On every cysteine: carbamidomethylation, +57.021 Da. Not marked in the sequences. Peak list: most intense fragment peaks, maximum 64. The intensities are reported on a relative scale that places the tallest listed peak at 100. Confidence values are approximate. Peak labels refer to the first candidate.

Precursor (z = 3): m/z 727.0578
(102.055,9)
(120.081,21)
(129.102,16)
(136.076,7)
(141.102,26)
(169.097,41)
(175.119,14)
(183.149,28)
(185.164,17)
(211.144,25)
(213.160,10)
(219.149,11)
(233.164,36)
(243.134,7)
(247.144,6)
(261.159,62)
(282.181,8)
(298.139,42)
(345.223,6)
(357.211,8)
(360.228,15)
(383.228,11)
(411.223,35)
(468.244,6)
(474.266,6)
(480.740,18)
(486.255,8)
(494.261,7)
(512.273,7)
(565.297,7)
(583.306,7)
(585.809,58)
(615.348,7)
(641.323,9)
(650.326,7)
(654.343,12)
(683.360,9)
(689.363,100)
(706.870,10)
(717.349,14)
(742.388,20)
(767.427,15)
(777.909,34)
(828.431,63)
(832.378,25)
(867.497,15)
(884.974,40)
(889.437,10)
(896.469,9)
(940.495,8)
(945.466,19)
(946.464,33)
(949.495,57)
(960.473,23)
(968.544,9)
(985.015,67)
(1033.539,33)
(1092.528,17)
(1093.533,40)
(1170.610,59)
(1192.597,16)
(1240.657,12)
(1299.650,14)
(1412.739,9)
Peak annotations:
175.119 y1 +R
345.223 y3 +AV
474.266 y4 +E
717.349 y6 +NE
832.378 y7 +D
960.473 y8 +K
480.740 y8^2
1170.610 y10 +PI
585.809 y10^2
1299.650 y11 +E
650.326 y11^2
1412.739 y12 +L
706.870 y12^2
742.388 y13^2 +A
777.909 y14^2 +A
828.431 y15^2 +T
884.974 y16^2 +L
949.495 y17^2 +E
985.015 y18^2 +A
1033.539 y19^2 +P
689.363 y19^3
211.144 b2 +IP
282.181 b3 +A
411.223 b4 +E
767.427 b8
641.323 y11-H2O^2
940.495 y17-H2O^2
183.149 a2
383.228 a4
141.102 int(PA-CO)
169.097 int(PA)
243.134 int(EL)
298.139 int(PAE)
357.211 int(IKD)
512.273 int(PAELT)
583.306 int(PAELTA)
102.055 Imm-E
Sequences that fit:
1. IPAELTAALEPIKDNEEAVR [0.99]
Monoisotopic mass: 2178.1532 Da; Backbone bonds with an ion: 16 of 19; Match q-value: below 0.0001; Protein match: methylenetetrahydrofolate reductase (NADH) (AXG93_544s1010, A0A176VGK9); Location: 241-260; Species: Marchantia polymorpha; Measured neutral mass: 2178.152 Da; Order taken from the database: P11-I12, N15-E16, A18-V19

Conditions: The analysed material came from Marchantia polymorpha. Sample details: run type: fraction series; material: thallus with rhizoids; pooled conditions: Tak-1, Tak-2, Mpfer-1, Mpmri-1; extract: strong cation exchange fractionation; fraction: SCX fraction 8. Protease: trypsin. Which instrument and fragmentation? Q Exactive Plus and HCD.